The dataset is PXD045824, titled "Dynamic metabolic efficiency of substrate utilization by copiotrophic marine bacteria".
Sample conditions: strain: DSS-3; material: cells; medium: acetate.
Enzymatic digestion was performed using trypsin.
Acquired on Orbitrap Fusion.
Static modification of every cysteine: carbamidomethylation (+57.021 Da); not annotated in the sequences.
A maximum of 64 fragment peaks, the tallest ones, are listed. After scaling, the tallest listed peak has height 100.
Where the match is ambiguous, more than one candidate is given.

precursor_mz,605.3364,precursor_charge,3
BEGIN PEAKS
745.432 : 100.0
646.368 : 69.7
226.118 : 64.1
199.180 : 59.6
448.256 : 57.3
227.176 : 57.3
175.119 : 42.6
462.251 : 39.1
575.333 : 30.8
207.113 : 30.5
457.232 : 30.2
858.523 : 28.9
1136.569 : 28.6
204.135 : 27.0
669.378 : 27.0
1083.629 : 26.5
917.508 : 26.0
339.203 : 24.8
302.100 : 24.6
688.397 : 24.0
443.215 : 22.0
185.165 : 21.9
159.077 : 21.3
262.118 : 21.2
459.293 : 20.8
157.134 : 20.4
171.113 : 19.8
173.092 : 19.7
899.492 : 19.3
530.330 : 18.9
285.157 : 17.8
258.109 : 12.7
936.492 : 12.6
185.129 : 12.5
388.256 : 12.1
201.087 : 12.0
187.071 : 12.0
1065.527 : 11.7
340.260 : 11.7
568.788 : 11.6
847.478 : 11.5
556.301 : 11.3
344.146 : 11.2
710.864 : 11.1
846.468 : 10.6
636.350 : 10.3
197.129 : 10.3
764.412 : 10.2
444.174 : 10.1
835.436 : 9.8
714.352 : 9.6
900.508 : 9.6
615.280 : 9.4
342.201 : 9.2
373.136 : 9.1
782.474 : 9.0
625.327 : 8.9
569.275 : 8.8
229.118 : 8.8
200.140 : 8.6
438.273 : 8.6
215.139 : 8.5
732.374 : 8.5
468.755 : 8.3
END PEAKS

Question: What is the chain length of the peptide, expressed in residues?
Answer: It contains 17 residues.

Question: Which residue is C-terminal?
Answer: R, arginine.

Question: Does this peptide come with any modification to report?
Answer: The answer is no.

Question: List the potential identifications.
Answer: FNAEAVVPQIVAIGMVR
Chance of being right: 99%

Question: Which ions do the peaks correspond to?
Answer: 745.432: y7, 646.368: y6, 175.119: y1, 462.251: y4, 575.333: y5, 858.523: y8, 1083.629: y10, 339.203: int PQI, 262.118: b2, 714.352: b7-NH3, 615.280: b6-NH3, 438.273: int VPQI

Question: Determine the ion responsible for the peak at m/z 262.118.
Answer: The ion b2 accounts for m/z 262.118: the first 2 residues (FN), charge 1+.

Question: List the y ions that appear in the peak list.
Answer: y1, y4, y5, y6, y7, y8 and y10.

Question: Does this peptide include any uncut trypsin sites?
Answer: Missed cleavages: none.